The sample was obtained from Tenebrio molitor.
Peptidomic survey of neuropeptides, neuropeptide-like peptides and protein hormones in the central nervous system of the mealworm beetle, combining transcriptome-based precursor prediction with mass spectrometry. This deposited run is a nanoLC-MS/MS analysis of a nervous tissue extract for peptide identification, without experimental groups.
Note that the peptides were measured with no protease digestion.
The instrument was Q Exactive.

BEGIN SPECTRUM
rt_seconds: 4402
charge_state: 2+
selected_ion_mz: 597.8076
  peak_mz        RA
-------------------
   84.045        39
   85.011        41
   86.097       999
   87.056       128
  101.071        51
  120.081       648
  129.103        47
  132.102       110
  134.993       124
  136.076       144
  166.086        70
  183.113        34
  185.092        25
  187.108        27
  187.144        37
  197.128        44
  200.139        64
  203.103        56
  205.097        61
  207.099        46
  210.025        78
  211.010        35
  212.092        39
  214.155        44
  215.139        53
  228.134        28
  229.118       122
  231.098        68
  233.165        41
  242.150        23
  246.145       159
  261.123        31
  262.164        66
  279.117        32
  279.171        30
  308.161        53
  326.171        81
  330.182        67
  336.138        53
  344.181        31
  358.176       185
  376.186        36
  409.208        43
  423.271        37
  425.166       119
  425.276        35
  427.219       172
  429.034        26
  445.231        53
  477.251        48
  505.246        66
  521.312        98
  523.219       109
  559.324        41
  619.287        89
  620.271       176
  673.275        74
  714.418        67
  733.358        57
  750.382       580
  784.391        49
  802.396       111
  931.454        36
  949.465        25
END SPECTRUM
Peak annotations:
132.102  y(1)
246.145  y(2)
750.382  y(6)
231.098  b(2)
344.181  b(3)
445.231  b(4)
802.396  b(7)
949.465  b(8)
228.134  y(2)-H2O
229.118  y(2)-NH3
376.186  y(3)-NH3
733.358  y(6)-NH3
326.171  b(3)-H2O
427.219  b(4)-H2O
784.391  b(7)-H2O
931.454  b(8)-H2O
203.103  a(2)
187.144  internal TL-CO
197.128  internal TL-H2O
215.139  internal TL
261.123  internal PY
358.176  internal PPY
505.246  internal PPYF
619.287  internal PPYFN
84.045  immonium E-H2O
86.097  immonium L/I
87.056  immonium N
120.081  immonium F
136.076  immonium Y
Best match: ETLTPPYFNL (high)
PTMs: none
Molecular formula: C57H83N11O17
Calculated mass: 1193.5968 Da
Error: +3.2 ppm
Share of listed intensity explained: 68%
Bond coverage: 6 of 9
Protein: Laminin subunit alpha (GEV33_008053, A0A8J6HHA1)
Protein positions: 78-87
Neutral mass: 1193.601 Da